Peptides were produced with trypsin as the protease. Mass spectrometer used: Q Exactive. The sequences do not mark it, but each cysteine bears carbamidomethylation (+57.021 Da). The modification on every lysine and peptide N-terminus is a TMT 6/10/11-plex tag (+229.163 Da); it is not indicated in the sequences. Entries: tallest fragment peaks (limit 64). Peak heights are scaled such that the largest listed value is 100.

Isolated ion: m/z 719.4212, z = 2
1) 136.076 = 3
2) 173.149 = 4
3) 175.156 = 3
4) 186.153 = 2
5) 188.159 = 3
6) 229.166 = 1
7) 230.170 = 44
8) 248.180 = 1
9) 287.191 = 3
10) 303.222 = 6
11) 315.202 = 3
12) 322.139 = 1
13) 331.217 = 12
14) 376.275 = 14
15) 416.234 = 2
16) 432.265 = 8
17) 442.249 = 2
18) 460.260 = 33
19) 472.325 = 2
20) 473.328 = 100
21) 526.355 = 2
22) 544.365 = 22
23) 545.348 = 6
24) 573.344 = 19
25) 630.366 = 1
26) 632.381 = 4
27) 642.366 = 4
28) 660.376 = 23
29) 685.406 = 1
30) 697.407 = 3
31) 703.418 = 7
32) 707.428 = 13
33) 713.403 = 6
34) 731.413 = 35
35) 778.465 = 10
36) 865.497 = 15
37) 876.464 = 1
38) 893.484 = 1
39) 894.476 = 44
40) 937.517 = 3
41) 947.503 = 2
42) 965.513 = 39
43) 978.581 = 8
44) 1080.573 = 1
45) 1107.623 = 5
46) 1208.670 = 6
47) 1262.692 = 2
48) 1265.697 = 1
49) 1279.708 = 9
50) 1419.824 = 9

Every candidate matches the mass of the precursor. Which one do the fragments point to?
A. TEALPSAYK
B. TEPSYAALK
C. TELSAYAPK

Pick C, TELSAYAPK. The b and y ions that match come to 6 for A, 5 for B and 15 for C.

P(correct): 0.99
Peak assignments: 136.076 = Y immonium | 230.170 = tag ion | 303.222 = a1 | 322.139 = internal SAY | 331.217 = b1 | 376.275 = y1 | 432.265 = a2 | 442.249 = b2-H2O | 460.260 = b2 | 473.328 = y2 | 526.355 = y3-H2O | 544.365 = y3 | 545.348 = a3 | 573.344 = b3 | 632.381 = a4 | 642.366 = b4-H2O | 660.376 = b4 | 703.418 = a5 | 707.428 = y4 | 713.403 = b5-H2O | 731.413 = b5 | 778.465 = y5 | 865.497 = y6 | 876.464 = b6-H2O | 894.476 = b6 | 937.517 = a7 | 947.503 = b7-H2O | 965.513 = b7 | 978.581 = y7 | 1107.623 = y8